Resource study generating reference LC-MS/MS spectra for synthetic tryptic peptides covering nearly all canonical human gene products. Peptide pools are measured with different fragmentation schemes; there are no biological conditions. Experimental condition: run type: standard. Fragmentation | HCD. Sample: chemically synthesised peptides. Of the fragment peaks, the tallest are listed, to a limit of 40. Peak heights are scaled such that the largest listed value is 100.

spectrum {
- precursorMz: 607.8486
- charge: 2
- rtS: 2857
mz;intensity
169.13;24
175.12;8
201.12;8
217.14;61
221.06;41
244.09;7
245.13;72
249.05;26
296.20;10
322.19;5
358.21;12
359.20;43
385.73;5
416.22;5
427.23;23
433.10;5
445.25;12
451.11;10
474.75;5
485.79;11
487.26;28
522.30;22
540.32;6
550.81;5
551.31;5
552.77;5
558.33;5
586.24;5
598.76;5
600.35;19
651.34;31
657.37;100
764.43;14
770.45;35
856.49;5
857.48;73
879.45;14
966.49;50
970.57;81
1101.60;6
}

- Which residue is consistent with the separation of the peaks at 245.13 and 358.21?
  Measured gap 113.08 versus residue mass 113.08: a match to leucine or isoleucine (L/I).

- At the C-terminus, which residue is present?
  Arginine [R].

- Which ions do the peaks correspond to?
  175.12 → y1
359.20 → y3
487.26 → y4
600.35 → y5
657.37 → y6
770.45 → y7
385.73 → y7++
857.48 → y8
970.57 → y9
485.79 → y9++
1101.60 → y10
551.31 → y10++
245.13 → b2
358.21 → b3
445.25 → b4
558.33 → b5
856.49 → b8
427.23 → b4-H2O
540.32 → b5-H2O
217.14 → a2
201.12 → internal LS

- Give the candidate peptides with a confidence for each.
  {"LMLSLGLQPSR": "almost certain, 99%"}

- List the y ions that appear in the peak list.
  y1, y3, y4, y5, y6, y7, y8, y9 and y10.